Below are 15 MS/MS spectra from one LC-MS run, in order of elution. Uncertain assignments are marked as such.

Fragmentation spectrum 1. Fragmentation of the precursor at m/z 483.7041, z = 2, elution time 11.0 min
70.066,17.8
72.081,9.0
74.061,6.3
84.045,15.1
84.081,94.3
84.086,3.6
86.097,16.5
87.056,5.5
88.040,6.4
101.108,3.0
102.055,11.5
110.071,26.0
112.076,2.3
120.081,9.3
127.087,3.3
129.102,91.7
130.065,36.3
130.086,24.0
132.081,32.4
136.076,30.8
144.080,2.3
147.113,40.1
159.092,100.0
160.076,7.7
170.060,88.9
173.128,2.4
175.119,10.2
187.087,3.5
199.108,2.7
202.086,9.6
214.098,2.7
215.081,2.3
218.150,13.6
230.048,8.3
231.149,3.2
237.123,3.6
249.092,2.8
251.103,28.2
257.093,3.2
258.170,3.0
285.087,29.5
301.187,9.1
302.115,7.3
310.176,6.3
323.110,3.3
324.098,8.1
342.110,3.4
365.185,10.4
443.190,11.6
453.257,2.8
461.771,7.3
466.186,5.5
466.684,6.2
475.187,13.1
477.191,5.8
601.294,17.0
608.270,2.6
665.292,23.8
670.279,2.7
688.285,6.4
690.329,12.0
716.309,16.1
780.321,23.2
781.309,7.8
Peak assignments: 147.113 = y1, 218.150 = y2, 365.185 = y3, 608.270 = y5, 665.292 = y6, 780.321 = y7, 302.115 = b2, 129.102 = y1-H2O, 130.086 = y1-NH3, 301.187 = y3-CH4SO, 601.294 = y6-CH4SO, 475.187 = prec-NH3(2+), 84.045 = Imm-E-H2O, 84.081 = Imm-K-NH3, 87.056 = Imm-N, 88.040 = Imm-D, 101.108 = Imm-K, 102.055 = Imm-E, 159.092 = Imm-W
Best hit: WDGNEM(+15.99)AK
P(correct): 99%

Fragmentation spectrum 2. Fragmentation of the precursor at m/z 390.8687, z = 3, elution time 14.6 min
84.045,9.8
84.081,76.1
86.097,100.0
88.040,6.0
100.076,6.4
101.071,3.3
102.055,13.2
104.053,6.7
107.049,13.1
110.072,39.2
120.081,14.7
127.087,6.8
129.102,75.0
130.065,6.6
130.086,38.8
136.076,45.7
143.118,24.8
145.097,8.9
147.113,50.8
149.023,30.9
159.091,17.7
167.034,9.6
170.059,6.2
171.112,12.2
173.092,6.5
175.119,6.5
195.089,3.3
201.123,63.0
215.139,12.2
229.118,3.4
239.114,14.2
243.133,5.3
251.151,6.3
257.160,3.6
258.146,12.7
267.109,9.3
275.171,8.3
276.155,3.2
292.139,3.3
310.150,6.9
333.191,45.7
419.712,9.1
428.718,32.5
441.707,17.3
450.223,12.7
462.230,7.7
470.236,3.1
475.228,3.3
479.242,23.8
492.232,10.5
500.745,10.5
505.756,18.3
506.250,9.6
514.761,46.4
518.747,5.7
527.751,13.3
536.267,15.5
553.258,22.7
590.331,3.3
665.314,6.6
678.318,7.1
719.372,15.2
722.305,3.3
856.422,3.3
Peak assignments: 147.113 = y1, 333.191 = y2, 462.230 = y3, 590.331 = y4, 719.372 = y5, 856.422 = y6, 428.718 = y6(2+), 479.242 = y7(2+), 514.761 = y8(2+), 129.102 = y1-H2O, 130.086 = y1-NH3, 470.236 = y7-H2O(2+), 505.756 = y8-H2O(2+), 506.250 = y8-NH3(2+), 292.139 = internal ATH-H2O, 310.150 = internal ATH, 84.045 = Imm-E-H2O, 84.081 = Imm-K-NH3, 102.055 = Imm-E, 110.072 = Imm-H, 159.091 = Imm-W
Best hit: (+43.01)-VATHEKEWK
P(correct): 99%

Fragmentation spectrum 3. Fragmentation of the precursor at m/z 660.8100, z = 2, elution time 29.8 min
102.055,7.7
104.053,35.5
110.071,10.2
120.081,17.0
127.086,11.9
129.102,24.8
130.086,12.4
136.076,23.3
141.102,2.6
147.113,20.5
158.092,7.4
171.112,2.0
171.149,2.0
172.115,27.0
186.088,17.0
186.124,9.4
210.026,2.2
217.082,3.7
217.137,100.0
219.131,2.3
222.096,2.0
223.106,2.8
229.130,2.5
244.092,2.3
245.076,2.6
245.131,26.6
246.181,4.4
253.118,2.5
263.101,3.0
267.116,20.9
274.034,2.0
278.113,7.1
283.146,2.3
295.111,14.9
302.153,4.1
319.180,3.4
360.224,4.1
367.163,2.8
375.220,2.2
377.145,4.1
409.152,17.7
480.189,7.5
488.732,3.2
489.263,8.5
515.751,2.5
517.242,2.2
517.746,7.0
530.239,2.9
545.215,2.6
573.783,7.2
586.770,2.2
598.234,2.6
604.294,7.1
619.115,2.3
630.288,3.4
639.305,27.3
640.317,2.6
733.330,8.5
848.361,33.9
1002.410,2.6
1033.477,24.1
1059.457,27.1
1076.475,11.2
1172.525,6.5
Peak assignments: 147.113 = y1, 246.181 = y2, 360.224 = y3, 489.263 = y4, 604.294 = y5, 733.330 = y6, 848.361 = y7, 488.732 = y8(2+), 1033.477 = y9, 517.242 = y9(2+), 573.783 = y10(2+), 129.102 = y1-H2O, 130.086 = y1-NH3, 102.055 = Imm-E, 104.053 = Imm-M
Best hit: (+43.01)-MLGKDEDENVK
P(correct): 99%

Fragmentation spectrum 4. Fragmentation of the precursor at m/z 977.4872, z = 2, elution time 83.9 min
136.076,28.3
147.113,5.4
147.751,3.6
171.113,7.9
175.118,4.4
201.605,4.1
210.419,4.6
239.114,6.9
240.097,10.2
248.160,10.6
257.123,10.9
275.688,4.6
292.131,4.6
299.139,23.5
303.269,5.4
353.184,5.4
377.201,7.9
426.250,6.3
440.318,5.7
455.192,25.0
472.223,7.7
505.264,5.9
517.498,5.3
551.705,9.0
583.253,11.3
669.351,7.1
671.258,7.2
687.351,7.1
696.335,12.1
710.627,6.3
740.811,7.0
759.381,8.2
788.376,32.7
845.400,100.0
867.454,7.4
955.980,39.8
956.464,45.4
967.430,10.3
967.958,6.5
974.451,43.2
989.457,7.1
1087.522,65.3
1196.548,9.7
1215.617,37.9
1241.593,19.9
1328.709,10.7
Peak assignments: 147.113 = y1, 248.160 = y2, 377.201 = y3, 505.264 = y4, 788.376 = y7, 845.400 = y8, 974.451 = y9, 1087.522 = y10, 1215.617 = y11, 1328.709 = y12, 257.123 = internal QQ, 292.131 = internal YQ, 136.076 = Imm-Y
Best hit: (+43.01)-YYQQLKLEGPGEQETK
P(correct): 80%
Close rivals: YYQQLK(+43.01)LEGPGEQETK (15%)
These differ only in where the modification sits.

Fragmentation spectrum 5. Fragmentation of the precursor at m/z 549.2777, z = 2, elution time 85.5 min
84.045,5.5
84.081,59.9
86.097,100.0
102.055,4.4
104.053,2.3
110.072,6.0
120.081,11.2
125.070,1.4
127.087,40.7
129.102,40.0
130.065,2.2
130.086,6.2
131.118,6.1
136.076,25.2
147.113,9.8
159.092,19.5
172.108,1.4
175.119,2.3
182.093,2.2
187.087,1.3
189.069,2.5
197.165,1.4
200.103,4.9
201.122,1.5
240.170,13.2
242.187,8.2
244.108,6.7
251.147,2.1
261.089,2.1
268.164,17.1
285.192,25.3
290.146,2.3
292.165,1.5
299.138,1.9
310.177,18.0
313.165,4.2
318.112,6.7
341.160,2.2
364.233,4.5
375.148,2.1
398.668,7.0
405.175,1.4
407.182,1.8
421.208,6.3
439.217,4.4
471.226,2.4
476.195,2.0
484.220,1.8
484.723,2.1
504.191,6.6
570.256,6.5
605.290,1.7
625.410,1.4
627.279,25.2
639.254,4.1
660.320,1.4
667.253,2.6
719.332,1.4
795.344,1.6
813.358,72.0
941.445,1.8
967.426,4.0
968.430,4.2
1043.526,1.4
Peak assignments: 147.113 = y1, 310.177 = y2, 439.217 = y3, 570.256 = y4, 627.279 = y5, 813.358 = y6, 407.182 = y6(2+), 941.445 = y7, 471.226 = y7(2+), 285.192 = b2, 130.086 = y1-NH3, 292.165 = y2-H2O, 421.208 = y3-H2O, 795.344 = y6-H2O, 398.668 = y6-NH3(2+), 268.164 = b2-NH3, 129.102 = a1, 189.069 = internal GM, 244.108 = internal WG, 261.089 = internal ME, 318.112 = internal GME, 375.148 = internal WGM, 504.191 = internal WGME, 84.045 = Imm-E-H2O, 84.081 = Imm-K-NH3, 86.097 = Imm-L/I, 102.055 = Imm-E, 104.053 = Imm-M, 136.076 = Imm-Y, 159.092 = Imm-W
Best hit: (+43.01)-LKWGMEYK
P(correct): 99%

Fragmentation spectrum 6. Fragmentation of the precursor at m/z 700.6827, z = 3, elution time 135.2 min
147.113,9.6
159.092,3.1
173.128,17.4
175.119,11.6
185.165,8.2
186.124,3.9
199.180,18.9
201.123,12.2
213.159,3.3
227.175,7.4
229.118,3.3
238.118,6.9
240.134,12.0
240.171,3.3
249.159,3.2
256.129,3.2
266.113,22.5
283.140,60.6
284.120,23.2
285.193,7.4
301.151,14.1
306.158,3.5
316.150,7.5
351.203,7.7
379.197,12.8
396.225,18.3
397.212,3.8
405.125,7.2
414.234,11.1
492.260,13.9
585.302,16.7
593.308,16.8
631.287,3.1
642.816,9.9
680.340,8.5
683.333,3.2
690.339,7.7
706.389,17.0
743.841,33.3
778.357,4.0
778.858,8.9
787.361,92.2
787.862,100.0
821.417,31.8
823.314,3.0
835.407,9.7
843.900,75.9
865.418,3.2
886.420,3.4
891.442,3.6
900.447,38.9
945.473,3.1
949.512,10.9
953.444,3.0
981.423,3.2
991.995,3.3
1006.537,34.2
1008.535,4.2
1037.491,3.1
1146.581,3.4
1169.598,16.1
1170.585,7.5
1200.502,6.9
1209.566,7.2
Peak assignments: 175.119 = y1, 306.158 = y2, 492.260 = y4, 593.308 = y5, 706.389 = y6, 821.417 = y7, 949.512 = y8, 1006.537 = y9, 1169.598 = y10, 585.302 = y10(2+), 642.816 = y11(2+), 743.841 = y13(2+), 787.361 = y14(2+), 843.900 = y15(2+), 900.447 = y16(2+), 301.151 = b2, 414.234 = b3, 238.118 = y4-NH3(2+), 778.357 = y14-H2O(2+), 891.442 = y16-H2O(2+), 283.140 = b2-H2O, 284.120 = b2-NH3, 396.225 = b3-H2O, 397.212 = b3-NH3, 173.128 = internal LS-CO, 186.124 = internal GK, 199.180 = internal IL-CO, 201.123 = internal LS, 227.175 = internal IL, 229.118 = internal DL, 405.125 = internal SSDD, 787.862 = y14(2+)+i
Best hit: (+43.01)-EKILSSDDYGKDLTSVMR
P(correct): 99%

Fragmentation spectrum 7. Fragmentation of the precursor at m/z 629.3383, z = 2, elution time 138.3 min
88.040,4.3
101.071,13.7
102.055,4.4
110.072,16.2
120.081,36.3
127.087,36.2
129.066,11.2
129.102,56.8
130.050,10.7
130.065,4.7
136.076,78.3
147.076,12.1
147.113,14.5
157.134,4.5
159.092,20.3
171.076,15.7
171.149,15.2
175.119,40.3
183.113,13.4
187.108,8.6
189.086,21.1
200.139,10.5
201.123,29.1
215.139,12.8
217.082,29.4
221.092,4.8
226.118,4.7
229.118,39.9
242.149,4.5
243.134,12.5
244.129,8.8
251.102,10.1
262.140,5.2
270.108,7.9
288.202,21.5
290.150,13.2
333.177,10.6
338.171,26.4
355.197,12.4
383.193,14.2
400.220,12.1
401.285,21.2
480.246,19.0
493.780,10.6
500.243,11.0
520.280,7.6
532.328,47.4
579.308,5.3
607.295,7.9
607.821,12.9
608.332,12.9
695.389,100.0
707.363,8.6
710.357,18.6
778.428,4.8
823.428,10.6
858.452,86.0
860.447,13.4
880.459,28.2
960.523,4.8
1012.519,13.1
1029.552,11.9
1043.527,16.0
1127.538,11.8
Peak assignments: 175.119 = y1, 288.202 = y2, 401.285 = y3, 532.328 = y4, 695.389 = y5, 858.452 = y6, 493.780 = y7(2+), 400.220 = b3, 383.193 = b3-NH3, 129.102 = a1, 244.129 = a2, 88.040 = Imm-D, 136.076 = Imm-Y
Best hit: (+43.01)-LDKYYMLIR
P(correct): 95%
Another precursor seems to contribute: TDYGLMVFADK/2 at m/z 630.30, with 147.113 = y1, 217.082 = b2, 262.140 = y2, 333.177 = y3, 480.246 = y4, 710.357 = y6, 880.459 = y8, 1043.527 = y9

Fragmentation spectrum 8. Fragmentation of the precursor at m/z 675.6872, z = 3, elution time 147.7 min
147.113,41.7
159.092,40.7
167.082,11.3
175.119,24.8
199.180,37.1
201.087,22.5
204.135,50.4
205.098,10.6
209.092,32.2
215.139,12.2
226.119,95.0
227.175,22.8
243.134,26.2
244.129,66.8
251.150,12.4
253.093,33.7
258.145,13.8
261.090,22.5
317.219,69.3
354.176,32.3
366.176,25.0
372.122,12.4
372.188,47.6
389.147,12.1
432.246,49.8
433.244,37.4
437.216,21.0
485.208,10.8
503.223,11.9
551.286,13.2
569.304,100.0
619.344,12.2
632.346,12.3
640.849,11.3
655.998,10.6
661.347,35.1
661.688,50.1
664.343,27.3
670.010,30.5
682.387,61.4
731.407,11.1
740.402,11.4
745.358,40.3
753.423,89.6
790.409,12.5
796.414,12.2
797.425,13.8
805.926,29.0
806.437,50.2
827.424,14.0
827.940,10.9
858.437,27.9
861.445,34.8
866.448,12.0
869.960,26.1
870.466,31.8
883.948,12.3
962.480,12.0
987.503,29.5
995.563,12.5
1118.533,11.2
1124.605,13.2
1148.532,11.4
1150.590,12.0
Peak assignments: 147.113 = y1, 204.135 = y2, 317.219 = y3, 432.246 = y4, 569.304 = y5, 682.387 = y6, 753.423 = y7, 640.849 = y11(2+), 827.424 = y14(2+), 244.129 = b2, 372.188 = b3, 503.223 = b4, 745.358 = b6, 858.437 = b7, 551.286 = y5-H2O, 1150.590 = y10-NH3, 632.346 = y11-NH3(2+), 226.119 = b2-H2O, 354.176 = b3-H2O, 670.010 = prec-NH3(3+), 199.180 = internal LL-CO, 215.139 = internal EL-CO, 227.175 = internal LL, 243.134 = internal EL, 251.150 = internal IH, 253.093 = internal HD, 261.090 = internal ME, 366.176 = internal IHD, 389.147 = internal QME, 437.216 = internal AIHD
Best hit: DKQMELLENK(+43.01)AIHDLGK
P(correct): 50%
Close rivals: (+43.01)-DKQMELLENKAIHDLGK (50%)
These differ only in where the modification sits.

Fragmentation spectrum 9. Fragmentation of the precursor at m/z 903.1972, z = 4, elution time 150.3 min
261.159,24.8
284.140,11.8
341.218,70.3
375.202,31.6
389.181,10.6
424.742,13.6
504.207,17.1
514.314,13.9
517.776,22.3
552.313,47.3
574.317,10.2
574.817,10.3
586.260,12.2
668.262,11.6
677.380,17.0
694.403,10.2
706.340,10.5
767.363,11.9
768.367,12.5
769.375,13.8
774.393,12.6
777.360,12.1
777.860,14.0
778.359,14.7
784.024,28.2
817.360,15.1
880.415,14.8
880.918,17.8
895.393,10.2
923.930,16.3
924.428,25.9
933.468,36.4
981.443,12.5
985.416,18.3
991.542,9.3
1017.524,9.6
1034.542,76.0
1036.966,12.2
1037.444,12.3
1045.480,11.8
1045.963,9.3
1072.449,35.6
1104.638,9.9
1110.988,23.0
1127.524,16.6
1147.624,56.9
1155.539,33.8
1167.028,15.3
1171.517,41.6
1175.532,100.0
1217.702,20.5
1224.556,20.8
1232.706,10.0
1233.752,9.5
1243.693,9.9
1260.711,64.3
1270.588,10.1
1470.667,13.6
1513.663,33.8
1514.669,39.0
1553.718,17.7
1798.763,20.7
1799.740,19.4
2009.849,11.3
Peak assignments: 341.218 = y3, 552.313 = y5, 767.363 = y16(2+), 880.415 = y18(2+), 923.930 = y19(2+), 981.443 = y20(2+), 1045.480 = y21(2+), 1175.532 = y23(2+), 784.024 = y23(3+), 424.742 = b6(2+), 1034.542 = b8, 517.776 = b8(2+), 1147.624 = b9, 574.317 = b9(2+), 1260.711 = b10, 1036.966 = y21-NH3(2+), 1167.028 = y23-NH3(2+), 1017.524 = b8-NH3, 1243.693 = b10-NH3, 1232.706 = a10, 389.181 = internal PYQ, 504.207 = internal PYQD, 574.817 = b9(2+)+i, 880.918 = y18(2+)+i, 924.428 = y19(2+)+i
Best hit: (+43.01)-RFPIYKADLIPYQDSPEGPDHSSASSGVPNPPK
P(correct): 70%
Close rivals: RFPIYK(+43.01)ADLIPYQDSPEGPDHSSASSGVPNPPK (20%)
These differ only in where the modification sits.
Another precursor seems to contribute: LFNISDQHAEPWVVSGC(+57.02)HSFYSK/3 at m/z 903.42, with 261.159 = b2, 375.202 = b3, 768.367 = y6, 985.416 = y8, 1072.449 = y9, 1155.539 = b10, 1171.517 = y10, 1270.588 = y11, 1553.718 = y13

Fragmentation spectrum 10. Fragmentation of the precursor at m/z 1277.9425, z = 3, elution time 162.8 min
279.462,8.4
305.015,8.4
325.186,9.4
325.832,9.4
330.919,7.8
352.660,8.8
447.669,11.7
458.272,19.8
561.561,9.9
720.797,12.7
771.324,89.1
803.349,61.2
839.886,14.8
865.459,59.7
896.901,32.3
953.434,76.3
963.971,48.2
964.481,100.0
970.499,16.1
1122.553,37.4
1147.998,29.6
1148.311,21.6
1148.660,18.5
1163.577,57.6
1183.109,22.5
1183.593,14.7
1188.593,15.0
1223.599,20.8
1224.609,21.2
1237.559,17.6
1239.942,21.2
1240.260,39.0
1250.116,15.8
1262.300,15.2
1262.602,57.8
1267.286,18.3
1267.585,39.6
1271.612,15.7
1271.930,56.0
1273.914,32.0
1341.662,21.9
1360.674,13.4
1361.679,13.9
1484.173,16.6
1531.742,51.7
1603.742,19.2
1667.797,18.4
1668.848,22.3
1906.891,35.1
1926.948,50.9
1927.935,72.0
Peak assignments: 458.272 = y4, 865.459 = y7, 1122.553 = y10, 1223.599 = y11, 1360.674 = y12, 1926.948 = y17, 963.971 = y17(2+), 1262.602 = y22(2+), 1341.662 = y24(2+), 771.324 = b7, 1237.559 = b11, 839.886 = b15(2+), 896.901 = b16(2+), 953.434 = b17(2+), 1484.173 = b27(2+), 1271.930 = prec-H2O(3+), 325.186 = internal PLN, 964.481 = y17(2+)+i, 1224.609 = y11+i, 1361.679 = y12+i, 1927.935 = y17+i
Best hit: DREGPTDHLESAC(+57.02)PLNLPLQNNHTAADMYLSPVR
P(correct): 90%

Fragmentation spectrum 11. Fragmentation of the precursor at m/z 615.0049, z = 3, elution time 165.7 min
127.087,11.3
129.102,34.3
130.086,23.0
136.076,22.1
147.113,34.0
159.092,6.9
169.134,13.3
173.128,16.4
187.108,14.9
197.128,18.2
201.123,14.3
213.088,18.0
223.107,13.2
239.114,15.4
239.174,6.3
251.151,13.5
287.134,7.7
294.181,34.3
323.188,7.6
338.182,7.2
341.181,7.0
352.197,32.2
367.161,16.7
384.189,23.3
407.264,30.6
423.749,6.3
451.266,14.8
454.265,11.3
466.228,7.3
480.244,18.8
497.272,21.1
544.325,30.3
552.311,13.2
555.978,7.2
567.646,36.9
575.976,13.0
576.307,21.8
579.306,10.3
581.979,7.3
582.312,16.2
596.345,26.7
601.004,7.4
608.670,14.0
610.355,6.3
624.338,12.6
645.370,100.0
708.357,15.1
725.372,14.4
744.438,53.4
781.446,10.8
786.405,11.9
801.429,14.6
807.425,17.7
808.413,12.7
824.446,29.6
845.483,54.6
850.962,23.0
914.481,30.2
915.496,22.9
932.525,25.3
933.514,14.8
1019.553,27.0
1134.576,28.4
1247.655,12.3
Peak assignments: 147.113 = y1, 294.181 = y2, 407.264 = y3, 544.325 = y4, 645.370 = y5, 323.188 = y5(2+), 744.438 = y6, 845.483 = y7, 932.525 = y8, 1019.553 = y9, 1134.576 = y10, 1247.655 = y11, 624.338 = y11(2+), 850.962 = y15(2+), 567.646 = y15(3+), 596.345 = b5, 824.446 = b7, 129.102 = y1-H2O, 130.086 = y1-NH3, 915.496 = y8-NH3, 466.228 = b4-NH3, 579.306 = b5-NH3, 807.425 = b7-NH3, 173.128 = internal TV-CO, 201.123 = internal TV, 213.088 = internal PD, 239.114 = internal TH, 251.151 = internal HL, 338.182 = internal VTH, 341.181 = internal PDK, 352.197 = internal THL, 451.266 = internal VTHL, 454.265 = internal PDKL
Best hit: (+43.01)-VPDKLLDSSTVTHLFK
P(correct): 99%

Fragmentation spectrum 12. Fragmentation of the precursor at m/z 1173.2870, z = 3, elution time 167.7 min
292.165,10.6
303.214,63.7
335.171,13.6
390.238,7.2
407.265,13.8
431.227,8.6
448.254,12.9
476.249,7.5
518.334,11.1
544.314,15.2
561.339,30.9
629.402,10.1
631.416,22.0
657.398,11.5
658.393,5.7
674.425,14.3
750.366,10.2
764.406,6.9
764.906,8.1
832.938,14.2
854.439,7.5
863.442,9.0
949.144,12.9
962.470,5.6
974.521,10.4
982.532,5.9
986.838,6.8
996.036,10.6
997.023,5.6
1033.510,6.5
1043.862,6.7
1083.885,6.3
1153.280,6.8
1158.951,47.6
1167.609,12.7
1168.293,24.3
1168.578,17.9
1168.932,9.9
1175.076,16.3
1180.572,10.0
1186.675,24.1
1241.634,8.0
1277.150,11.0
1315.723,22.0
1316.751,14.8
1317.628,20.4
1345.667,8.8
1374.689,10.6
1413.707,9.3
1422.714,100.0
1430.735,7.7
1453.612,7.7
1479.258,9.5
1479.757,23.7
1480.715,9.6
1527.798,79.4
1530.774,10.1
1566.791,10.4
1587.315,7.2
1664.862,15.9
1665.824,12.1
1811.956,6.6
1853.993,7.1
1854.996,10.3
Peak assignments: 303.214 = y2, 750.366 = y7, 1186.675 = y11, 1315.723 = y12, 1430.735 = y13, 1527.798 = y14, 764.406 = y14(2+), 1664.862 = y15, 832.938 = y15(2+), 1241.634 = y23(2+), 1277.150 = y24(2+), 1345.667 = y25(2+), 1422.714 = y27(2+), 1479.258 = y28(2+), 561.339 = b4, 674.425 = b5, 1853.993 = b17, 996.036 = b18(2+), 1413.707 = y13-NH3, 544.314 = b4-NH3, 657.398 = b5-NH3, 1167.609 = prec-NH3(3+), 292.165 = internal YK, 518.334 = internal LYKL, 764.906 = y14(2+)+i, 1479.757 = y28(2+)+i, 1854.996 = b17+i
Best hit: (+43.01)-ILYKLPGHAGSINEVAFHPDEPIIISASSDKR
P(correct): 85%
Close rivals: none of these (15%)

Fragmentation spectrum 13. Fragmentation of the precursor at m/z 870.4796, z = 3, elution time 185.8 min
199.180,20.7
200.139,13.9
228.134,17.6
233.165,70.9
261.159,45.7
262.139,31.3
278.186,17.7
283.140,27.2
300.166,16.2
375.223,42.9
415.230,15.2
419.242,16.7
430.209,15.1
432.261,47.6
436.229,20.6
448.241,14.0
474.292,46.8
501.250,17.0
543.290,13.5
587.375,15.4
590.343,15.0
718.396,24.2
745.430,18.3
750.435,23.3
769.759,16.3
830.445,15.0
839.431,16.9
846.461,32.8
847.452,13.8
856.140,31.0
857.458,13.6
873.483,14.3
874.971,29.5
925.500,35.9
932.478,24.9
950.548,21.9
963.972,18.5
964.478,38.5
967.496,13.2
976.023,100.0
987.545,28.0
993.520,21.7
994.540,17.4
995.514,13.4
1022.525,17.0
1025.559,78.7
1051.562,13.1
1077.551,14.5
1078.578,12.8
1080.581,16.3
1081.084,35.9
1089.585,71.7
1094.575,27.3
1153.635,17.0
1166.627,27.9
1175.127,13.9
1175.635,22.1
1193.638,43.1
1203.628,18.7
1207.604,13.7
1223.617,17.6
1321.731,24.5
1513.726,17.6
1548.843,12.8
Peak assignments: 262.139 = y2, 375.223 = y3, 474.292 = y4, 587.375 = y5, 750.435 = y6, 950.548 = y8, 1193.638 = y10, 1321.731 = y11, 1548.843 = y13, 874.971 = y15(2+), 925.500 = y16(2+), 976.023 = y17(2+), 1025.559 = y18(2+), 1089.585 = y19(2+), 1153.635 = y20(2+), 432.261 = b3, 830.445 = b14(2+), 1175.635 = y10-H2O, 967.496 = y17-NH3(2+), 1080.581 = y19-H2O(2+), 1081.084 = y19-NH3(2+), 415.230 = b3-NH3, 543.290 = b4-NH3, 200.139 = internal QV-CO, 228.134 = internal QV
Best hit: (+43.01)-LFKQVTTAENLKDQTVYIVLDK
P(correct): 85%
Close rivals: LFK(+43.01)QVTTAENLKDQTVYIVLDK (15%)
These differ only in where the modification sits.

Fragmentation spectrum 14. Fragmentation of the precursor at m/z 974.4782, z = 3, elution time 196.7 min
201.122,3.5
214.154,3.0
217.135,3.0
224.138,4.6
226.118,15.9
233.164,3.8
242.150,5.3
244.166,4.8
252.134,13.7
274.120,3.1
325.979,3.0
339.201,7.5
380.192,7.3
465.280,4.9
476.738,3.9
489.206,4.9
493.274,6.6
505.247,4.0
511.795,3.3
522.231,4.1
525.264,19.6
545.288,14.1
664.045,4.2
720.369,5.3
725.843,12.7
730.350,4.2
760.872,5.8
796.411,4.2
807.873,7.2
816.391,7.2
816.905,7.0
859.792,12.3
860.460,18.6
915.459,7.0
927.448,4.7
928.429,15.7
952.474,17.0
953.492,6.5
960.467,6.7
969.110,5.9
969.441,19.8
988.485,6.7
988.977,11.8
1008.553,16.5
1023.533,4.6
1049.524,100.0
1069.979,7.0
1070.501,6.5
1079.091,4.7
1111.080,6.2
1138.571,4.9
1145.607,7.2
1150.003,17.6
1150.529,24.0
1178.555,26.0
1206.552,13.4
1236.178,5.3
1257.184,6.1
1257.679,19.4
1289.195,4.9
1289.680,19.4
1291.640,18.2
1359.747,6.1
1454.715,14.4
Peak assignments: 545.288 = y4, 952.474 = y7, 476.738 = y7(2+), 1049.524 = y8, 525.264 = y8(2+), 1178.555 = y9, 1291.640 = y10, 1454.715 = y11, 988.485 = y16(2+), 1150.003 = y18(2+), 1206.552 = y19(2+), 816.391 = y13-NH3(2+), 252.134 = b2-NH3, 380.192 = b3-NH3, 493.274 = b4-NH3, 725.843 = b12-NH3(2+), 928.429 = b15-NH3(2+), 214.154 = internal QI-CO, 226.118 = internal PQ, 242.150 = internal QI, 274.120 = internal IC(+57.02), 339.201 = internal PQI, 522.231 = internal PETGH
Best hit: (+43.01)-KPQIIC(+57.02)YPETGHYIEPPYFPLC(+57.02)R
P(correct): 90%

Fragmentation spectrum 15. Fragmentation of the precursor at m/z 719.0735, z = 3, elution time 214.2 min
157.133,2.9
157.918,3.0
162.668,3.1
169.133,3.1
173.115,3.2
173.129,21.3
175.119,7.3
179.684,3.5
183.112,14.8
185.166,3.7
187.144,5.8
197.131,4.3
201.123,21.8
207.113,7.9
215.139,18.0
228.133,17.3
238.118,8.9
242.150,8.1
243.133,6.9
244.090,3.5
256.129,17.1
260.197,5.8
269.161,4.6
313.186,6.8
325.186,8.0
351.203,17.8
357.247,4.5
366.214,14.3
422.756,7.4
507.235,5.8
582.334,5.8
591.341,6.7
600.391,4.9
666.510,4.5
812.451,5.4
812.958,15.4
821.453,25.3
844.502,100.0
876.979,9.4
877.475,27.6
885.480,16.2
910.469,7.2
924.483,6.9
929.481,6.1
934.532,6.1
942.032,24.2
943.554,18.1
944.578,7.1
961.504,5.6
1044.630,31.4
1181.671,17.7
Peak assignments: 175.119 = y1, 600.391 = y5, 844.502 = y7, 422.756 = y7(2+), 943.554 = y8, 1044.630 = y9, 1181.671 = y10, 591.341 = y10(2+), 821.453 = y14(2+), 885.480 = y15(2+), 942.032 = y16(2+), 582.334 = y10-H2O(2+), 812.451 = y14-H2O(2+), 812.958 = y14-NH3(2+), 876.979 = y15-NH3(2+), 256.129 = b2-NH3, 173.129 = internal TV-CO, 183.112 = internal TV-H2O, 187.144 = internal TL-CO, 201.123 = internal TV, 215.139 = internal TL, 242.150 = internal LQ, 243.133 = internal LE, 313.186 = internal LQA
Best hit: (+43.01)-KTLQALEFHTVPFQLLAR
P(correct): 99%

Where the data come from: Species of origin: Homo sapiens. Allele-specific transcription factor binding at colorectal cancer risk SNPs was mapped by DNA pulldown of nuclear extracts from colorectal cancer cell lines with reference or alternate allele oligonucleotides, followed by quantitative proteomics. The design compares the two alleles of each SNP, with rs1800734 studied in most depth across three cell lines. Experimental condition: strain: LoVo. Enzyme used for proteolysis: trypsin. The spectra were recorded with HCD fragmentation.